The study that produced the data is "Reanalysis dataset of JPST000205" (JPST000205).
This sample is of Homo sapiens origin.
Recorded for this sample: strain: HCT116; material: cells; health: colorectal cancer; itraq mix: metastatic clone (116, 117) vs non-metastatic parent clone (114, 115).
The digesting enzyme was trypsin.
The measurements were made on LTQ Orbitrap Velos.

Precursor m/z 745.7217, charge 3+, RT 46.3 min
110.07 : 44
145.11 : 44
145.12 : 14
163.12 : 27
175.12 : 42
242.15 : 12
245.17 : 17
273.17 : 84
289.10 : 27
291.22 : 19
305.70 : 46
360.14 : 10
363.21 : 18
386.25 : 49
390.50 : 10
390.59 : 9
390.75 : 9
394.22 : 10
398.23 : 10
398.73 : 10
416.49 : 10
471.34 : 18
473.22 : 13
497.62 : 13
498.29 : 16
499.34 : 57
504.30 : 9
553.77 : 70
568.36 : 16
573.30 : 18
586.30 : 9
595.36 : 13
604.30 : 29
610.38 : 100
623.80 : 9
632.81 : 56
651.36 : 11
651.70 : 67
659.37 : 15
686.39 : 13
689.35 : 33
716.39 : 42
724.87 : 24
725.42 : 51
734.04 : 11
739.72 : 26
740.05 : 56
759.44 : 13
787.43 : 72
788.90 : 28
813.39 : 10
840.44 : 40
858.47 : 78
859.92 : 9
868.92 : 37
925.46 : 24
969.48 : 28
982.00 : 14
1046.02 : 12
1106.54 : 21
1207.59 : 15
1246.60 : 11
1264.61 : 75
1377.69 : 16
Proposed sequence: (itraq4)-QLLC(cam)GAAIGTHEDDK(itraq4)YR
Reliability: confident, 99%
Modifications: an iTRAQ 4-plex tag on the N-terminus, carbamidomethylation on C4 and an iTRAQ 4-plex tag on K15
Calculated mass: 2234.1357 Da
Error: +3.4 ppm
Backbone bonds with an ion: 15 of 16
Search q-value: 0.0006
Protein match: Inosine-5'-monophosphate dehydrogenase 2 (IMPDH2, P12268)
Precursor neutral mass: 2234.143 Da
Stretches of unproven order: K15-Y16
Annotation: immonium H 110.07, cleaved tag 145.11, y1 175.12, int(AIG) 242.15, a1 245.17, b1 273.17, int(C(cam)GA) 289.10, y3^2 305.70, int(C(cam)GAA) 360.14, y4^2 363.21, b2 386.25, a3 471.34, b3 499.34, y7^2 553.77, y8^2 604.30, y3 610.38, y9-18^2 623.80, y9^2 632.81, b4 659.37, y10^2 689.35, b5 716.39, y11^2 724.87, y4 725.42, p-18^3 739.72, p-17^3 740.05, a6 759.44, b6 787.43, y13^2 788.90, b14^2 813.39, y5 840.44, b7 858.47, y14-18^2 859.92, y14^2 868.92, y15^2 925.46, y6 969.48, y16^2 982.00, y7 1106.54, y8 1207.59, y9-18 1246.60, y9 1264.61, y10 1377.69